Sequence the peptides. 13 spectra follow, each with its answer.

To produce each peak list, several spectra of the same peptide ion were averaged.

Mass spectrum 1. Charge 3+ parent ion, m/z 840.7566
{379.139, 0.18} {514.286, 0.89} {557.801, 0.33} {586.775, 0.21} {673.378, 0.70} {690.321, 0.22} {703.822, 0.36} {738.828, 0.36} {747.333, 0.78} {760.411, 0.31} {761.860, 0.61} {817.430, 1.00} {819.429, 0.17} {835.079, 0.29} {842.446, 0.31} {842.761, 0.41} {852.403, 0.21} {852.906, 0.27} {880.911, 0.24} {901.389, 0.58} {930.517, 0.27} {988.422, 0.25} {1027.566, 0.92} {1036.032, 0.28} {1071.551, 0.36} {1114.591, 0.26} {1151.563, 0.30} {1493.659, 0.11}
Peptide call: AFC(+57.02)ASQGIHLSAYSPLGSPGTATVK
How sure: 0.90
Not ruled out: n/a
Assignments: b3 379.14; y11^2+ 514.29; y12^2+ 557.80; b11^2+ 586.78; y7 673.38; b13^2+ 703.82; b14-17^2+ 738.83; b14^2+ 747.33; y8 760.41; y9 817.43; precursor-17^3+ 835.08; b16^2+ 852.40; b16^2+ isotope 852.91; b17^2+ 880.91; y10 930.52; y11 1027.57; y21^2+ 1036.03; y22^2+ 1071.55; y12 1114.59; y23^2+ 1151.56; b14 1493.66

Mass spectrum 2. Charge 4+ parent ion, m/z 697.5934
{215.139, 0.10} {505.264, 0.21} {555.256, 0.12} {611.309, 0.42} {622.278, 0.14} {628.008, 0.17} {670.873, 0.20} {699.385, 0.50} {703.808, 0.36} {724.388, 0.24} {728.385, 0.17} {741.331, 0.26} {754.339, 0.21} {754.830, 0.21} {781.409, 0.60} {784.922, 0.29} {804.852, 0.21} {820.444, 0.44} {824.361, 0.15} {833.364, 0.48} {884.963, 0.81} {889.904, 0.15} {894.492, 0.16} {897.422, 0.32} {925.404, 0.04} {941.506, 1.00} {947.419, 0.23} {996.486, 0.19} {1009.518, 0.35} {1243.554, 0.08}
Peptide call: AKGEGPAIGIDLGTTYSC(+57.02)VGVWQHDR
How sure: 0.99
Not ruled out: n/a
Assignments: b11^2+ 505.26; y4 555.26; b7 611.31; y10^2+ 622.28; y11^2+ 703.81; b8 724.39; y5 741.33; y12^2+ 754.34; y12^2+ isotope 754.83; b9 781.41; y13^2+ 804.85; y14-18^2+ 824.36; y14^2+ 833.36; y15^2+ 889.90; b10 894.49; y7 897.42; y16^2+ 947.42; y8 996.49; b11 1009.52; y10 1243.55

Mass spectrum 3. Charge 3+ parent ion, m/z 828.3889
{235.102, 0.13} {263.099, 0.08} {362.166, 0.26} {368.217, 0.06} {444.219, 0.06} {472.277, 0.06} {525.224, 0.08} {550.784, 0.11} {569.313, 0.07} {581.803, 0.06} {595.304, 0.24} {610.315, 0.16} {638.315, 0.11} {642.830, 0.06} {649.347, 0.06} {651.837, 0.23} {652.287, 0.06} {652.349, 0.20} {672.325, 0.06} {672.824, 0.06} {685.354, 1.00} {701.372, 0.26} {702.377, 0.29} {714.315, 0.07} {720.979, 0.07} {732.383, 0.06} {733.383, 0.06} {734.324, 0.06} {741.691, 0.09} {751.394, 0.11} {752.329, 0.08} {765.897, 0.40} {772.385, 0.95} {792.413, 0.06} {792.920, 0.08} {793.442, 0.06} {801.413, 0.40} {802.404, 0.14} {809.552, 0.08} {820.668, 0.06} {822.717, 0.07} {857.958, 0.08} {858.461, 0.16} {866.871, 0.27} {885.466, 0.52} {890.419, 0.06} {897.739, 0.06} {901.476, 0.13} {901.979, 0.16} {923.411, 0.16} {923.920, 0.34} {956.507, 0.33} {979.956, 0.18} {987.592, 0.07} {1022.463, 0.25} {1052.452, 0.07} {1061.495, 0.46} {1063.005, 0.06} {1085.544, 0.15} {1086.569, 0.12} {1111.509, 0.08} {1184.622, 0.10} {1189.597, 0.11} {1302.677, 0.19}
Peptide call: DFVYLLDNC(+57.02)PHDWLFLQC(+57.02)K
How sure: 0.90
Not ruled out: n/a
Assignments: a2 235.10; b2 263.10; b3 362.17; b4 525.22; a5 610.32; b5 638.32; y10^2+ 672.33; y10^2+ isotope 672.82; b6-18 733.38; b6 751.39; y11^2+ 752.33; y13^2+ 866.87; y14^2+ 923.41; y14^2+ isotope 923.92; y15^2+ 979.96; y16^2+ 1061.50

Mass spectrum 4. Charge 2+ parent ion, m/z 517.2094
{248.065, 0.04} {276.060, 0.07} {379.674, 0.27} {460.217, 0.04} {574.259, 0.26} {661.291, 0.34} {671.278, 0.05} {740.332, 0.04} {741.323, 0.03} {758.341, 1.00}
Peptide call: DC(+57.02)PSGGGGGGGR
How sure: 0.90
Not ruled out: n/a
Assignments: a2 248.07; b2 276.06; y10^2+ 379.67; y6 460.22; y8 574.26; y9 661.29; y10-18 740.33; y10-18 isotope 741.32; y10 758.34

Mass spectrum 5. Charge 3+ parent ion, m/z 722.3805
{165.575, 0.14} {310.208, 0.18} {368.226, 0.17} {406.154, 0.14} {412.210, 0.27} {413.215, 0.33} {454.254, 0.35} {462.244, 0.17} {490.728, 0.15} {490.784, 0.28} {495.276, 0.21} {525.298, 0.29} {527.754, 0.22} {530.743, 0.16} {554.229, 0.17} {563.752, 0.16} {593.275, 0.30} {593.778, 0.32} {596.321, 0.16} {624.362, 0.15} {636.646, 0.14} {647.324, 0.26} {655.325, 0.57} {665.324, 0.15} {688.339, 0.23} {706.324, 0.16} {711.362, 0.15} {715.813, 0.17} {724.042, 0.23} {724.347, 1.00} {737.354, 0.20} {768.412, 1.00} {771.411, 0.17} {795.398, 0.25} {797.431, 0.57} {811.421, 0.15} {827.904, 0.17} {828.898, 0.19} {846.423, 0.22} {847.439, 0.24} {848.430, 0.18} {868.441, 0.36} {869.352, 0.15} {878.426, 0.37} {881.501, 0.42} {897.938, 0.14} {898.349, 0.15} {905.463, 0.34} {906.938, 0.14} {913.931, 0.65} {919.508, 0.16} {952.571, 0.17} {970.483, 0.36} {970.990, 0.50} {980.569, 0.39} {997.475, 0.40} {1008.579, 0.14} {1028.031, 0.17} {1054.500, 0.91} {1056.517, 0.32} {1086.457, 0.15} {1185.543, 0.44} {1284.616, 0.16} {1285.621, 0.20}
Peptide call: DLKPSNILVMGEGDEHGIIK
How sure: 0.90
Not ruled out: n/a
Assignments: PSNI internal 412.21; b4 454.25; y9-17^2+ 490.73; b9^2+ 490.78; PSNIL internal 525.30; y10^2+ 527.75; y11^2+ 593.28; y11^2+ isotope 593.78; PSNILV internal 624.36; b6 655.33; b7 768.41; y7 811.42; y8 868.44; b8 881.50; a9 952.57; b9 980.57; y9 997.48; y10 1054.50; y11 1185.54; y12 1284.62; y12 isotope 1285.62

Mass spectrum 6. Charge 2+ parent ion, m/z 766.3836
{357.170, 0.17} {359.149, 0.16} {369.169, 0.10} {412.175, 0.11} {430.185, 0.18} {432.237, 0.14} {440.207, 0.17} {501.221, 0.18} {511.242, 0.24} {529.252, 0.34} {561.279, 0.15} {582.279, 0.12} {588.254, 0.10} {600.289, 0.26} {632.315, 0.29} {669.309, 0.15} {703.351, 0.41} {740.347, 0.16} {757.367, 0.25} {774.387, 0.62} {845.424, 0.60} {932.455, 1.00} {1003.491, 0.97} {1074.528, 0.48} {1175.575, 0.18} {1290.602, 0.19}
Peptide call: AAVDTAASAAAAETSPK
How sure: 0.99
Not ruled out: n/a
Assignments: b4 357.17; DTAA internal 359.15; y4 432.24; b5-18 440.21; b6-18 511.24; b6 529.25; y5 561.28; b7-18 582.28; b7 600.29; y6 632.32; b8-18 669.31; y7 703.35; b9-18 740.35; precursor-18^2+ 757.37; y8 774.39; y9 845.42; y10 932.46; y11 1003.49; y12 1074.53; y13 1175.58; y14 1290.60

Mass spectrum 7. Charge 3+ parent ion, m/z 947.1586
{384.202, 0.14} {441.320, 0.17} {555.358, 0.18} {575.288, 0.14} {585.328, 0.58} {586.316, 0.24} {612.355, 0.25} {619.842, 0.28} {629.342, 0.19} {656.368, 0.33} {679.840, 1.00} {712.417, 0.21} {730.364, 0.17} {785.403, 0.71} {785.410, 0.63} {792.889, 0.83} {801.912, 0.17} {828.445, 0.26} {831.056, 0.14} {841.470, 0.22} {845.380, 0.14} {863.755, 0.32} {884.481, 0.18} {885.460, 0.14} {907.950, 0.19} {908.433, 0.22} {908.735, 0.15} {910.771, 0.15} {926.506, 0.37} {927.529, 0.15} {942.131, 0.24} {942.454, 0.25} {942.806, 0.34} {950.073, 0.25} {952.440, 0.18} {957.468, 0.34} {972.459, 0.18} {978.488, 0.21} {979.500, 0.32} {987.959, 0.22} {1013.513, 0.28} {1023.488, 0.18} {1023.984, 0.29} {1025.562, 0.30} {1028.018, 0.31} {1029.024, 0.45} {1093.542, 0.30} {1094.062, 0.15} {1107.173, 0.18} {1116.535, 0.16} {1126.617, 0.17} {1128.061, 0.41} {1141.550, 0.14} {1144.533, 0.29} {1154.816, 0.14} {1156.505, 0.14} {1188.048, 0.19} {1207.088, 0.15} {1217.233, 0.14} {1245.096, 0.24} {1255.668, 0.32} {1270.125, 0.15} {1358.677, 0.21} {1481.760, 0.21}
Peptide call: DKLELLDVVTEPEPTFEVEAPVDVR
How sure: 0.90
Not ruled out: n/a
Assignments: y7-18^2+ 384.20; y5 585.33; y6 656.37; y12^2+ 679.84; b6 712.42; y7 785.41; y14^2+ 792.89; y8 884.48; y16^2+ 907.95; b8 926.51; y17^2+ 957.47; b17^2+ 978.49; y9 1013.51; b9 1025.56; b18^2+ 1028.02; b10 1126.62; b20^2+ 1128.06; b11 1255.67; y12 1358.68; b13 1481.76

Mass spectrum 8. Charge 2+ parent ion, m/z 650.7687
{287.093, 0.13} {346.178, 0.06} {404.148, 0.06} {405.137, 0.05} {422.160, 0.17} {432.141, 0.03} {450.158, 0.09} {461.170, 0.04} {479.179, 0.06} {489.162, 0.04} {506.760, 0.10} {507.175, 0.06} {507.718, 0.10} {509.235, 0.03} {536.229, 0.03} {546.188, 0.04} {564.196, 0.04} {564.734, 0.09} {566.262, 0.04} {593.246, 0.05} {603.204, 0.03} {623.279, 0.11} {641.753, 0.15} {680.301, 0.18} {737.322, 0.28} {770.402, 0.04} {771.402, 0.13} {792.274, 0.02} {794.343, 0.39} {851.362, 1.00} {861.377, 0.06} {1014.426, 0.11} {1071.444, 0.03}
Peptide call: DGGGYGGGGGGYGGGR
How sure: 0.99
Not ruled out: n/a
Assignments: b4 287.09; y4 346.18; a5 422.16; b5-18 432.14; b5 450.16; a6 479.18; b6-18 489.16; b6 507.18; y12^2+ 507.72; y5 509.24; y13^2+ 536.23; b7-18 546.19; b7 564.20; y14^2+ 564.73; y6 566.26; y15^2+ 593.25; b8-18 603.20; y7 623.28; precursor-18^2+ 641.75; y8 680.30; y9 737.32; b11 792.27; y10 794.34; y11 851.36; y12 1014.43; y13 1071.44

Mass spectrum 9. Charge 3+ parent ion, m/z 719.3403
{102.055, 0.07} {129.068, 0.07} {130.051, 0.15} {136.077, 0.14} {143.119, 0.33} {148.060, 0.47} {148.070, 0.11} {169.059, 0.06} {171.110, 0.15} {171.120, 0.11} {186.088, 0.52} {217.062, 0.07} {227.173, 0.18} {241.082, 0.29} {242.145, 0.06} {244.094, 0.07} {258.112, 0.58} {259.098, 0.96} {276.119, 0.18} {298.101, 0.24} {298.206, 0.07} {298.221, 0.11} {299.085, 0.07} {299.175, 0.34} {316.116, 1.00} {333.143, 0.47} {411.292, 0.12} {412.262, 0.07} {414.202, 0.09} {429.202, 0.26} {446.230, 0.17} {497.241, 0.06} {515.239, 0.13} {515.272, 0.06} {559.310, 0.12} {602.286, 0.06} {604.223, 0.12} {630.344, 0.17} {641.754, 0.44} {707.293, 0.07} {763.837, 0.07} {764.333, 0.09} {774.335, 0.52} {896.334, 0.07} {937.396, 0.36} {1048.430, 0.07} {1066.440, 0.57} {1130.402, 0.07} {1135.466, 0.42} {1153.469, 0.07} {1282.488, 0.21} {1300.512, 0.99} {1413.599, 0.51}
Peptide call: AVAGDTSGDYESM(+15.99)LLALLGQE
How sure: 0.99
Not ruled out: n/a
Assignments: imm(E) 102.06; AG internal 129.07; y1-18 130.05; imm(Y) 136.08; a2 143.12; y1 148.06; b2 171.11; GQ internal 186.09; LL internal 227.17; b3 242.15; AGD internal 244.09; y2-18 258.11; y2-17 259.10; y2 276.12; b4 299.18; y3-17 316.12; y3 333.14; LLGQ internal 412.26; b5 414.20; y4-17 429.20; y4 446.23; b6-18 497.24; b6 515.24; y5 559.31; b7 602.29; y6 630.34; b9 774.34; b10 937.40; b11-18 1048.43; b11 1066.44; b12-18 1135.47; b12 1153.47; b13-18 1282.49; b13 1300.51; b14 1413.60

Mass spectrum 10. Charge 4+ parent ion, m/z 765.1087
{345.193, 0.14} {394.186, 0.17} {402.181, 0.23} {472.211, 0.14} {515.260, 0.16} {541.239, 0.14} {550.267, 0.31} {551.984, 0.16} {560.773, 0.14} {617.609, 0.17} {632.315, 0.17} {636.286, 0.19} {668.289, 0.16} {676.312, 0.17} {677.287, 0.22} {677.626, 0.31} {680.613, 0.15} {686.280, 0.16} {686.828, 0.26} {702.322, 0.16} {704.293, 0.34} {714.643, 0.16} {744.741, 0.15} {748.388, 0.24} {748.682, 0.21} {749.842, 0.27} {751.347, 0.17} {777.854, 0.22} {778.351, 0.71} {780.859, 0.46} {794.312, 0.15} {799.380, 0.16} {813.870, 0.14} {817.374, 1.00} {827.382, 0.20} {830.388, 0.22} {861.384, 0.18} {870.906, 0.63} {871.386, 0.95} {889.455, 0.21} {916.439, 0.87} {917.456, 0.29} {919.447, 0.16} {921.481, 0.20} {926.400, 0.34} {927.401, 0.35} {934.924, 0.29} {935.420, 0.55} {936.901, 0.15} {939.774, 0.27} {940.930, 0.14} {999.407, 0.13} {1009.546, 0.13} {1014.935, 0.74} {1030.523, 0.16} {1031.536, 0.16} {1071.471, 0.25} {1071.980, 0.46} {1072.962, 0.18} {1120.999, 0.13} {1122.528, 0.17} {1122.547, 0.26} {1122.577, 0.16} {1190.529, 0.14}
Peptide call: C(+57.02)KDAGATLVIC(+57.02)QWGFDDEANHLLMHR
How sure: 0.90
Not ruled out: n/a
Assignments: IC(+57.02)Q internal 402.18; b10^2+ 515.26; y9^2+ 560.77; b7-18 686.28; b7 704.29; y17^3+ 714.64; y13^2+ 777.85; b14^2+ 780.86; b8-18 799.38; b8 817.37; y14^2+ 870.91; b9 916.44; b9 isotope 917.46; y15-17^2+ 926.40; y15^2+ 934.92; y15^2+ isotope 935.42; y16^2+ 1014.94; y17^2+ 1071.47; y17^2+ isotope 1071.98; y18^2+ 1121.00

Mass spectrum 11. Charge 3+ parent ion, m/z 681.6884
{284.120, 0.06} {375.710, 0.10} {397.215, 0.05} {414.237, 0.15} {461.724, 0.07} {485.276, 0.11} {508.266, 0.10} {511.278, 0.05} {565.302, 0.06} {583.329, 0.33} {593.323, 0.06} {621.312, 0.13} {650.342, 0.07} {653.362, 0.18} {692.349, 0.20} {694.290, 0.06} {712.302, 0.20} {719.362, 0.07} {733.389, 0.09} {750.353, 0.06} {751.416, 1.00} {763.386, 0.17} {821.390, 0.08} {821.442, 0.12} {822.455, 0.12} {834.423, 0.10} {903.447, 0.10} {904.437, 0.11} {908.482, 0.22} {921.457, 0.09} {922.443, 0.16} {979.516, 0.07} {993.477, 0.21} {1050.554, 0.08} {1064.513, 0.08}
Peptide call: ATEPSPEPLAAASAPAPAPAAR
How sure: 0.90
Not ruled out: n/a
Assignments: b3-18 284.12; y8^2+ 375.71; y4-17 397.22; y4 414.24; y5 485.28; PEPLA internal 508.27; PLAAAS internal 511.28; y6-17 565.30; PSPEPL internal 621.31; y7 653.36; b7-18 694.29; b7 712.30; y8-17 733.39; y9 821.44; y9 isotope 822.46; b9-18 904.44; y10 908.48; b9 922.44; y11 979.52; b10 993.48; y12 1050.55; b11 1064.51

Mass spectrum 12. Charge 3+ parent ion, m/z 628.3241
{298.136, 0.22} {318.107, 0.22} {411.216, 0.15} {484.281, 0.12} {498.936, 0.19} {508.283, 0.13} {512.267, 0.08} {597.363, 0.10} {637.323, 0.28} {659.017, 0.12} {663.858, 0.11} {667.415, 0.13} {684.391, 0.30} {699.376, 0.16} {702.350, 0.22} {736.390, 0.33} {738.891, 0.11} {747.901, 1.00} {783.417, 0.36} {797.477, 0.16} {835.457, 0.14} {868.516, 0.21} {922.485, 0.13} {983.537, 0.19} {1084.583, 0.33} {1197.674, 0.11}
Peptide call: DAMAPAEITDALSLHSIK
How sure: 0.99
Not ruled out: n/a
Assignments: PAE internal 298.14; b3 318.11; PAEI internal 411.22; y4 484.28; PAEIT internal 512.27; y5 597.36; y12^2+ 663.86; y6 684.39; y13^2+ 699.38; y14-18^2+ 738.89; y14^2+ 747.90; y15^2+ 783.42; y7 797.48; y8 868.52; y9 983.54; y10 1084.58; y11 1197.67

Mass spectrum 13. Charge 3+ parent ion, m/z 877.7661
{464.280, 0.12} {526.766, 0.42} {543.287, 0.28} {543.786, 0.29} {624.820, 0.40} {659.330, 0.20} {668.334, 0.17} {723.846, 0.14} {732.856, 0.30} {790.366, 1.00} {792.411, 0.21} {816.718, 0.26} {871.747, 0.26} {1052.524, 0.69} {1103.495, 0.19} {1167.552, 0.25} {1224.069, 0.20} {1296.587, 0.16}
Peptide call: AILQTVHHNAYSEDPYAQEFGIK
How sure: 0.90
Not ruled out: n/a
Assignments: y4 464.28; y9^2+ 526.77; b10^2+ 543.29; b10^2+ isotope 543.79; b11^2+ 624.82; b12-18^2+ 659.33; b12^2+ 668.33; b13-18^2+ 723.85; b13^2+ 732.86; b14^2+ 790.37; y7 792.41; precursor-18^3+ 871.75; y9 1052.52; y19^2+ 1103.50; y10 1167.55; y21^2+ 1224.07; y11 1296.59

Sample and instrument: The biological material was derived from Zea mays. The fragmentation method was CID.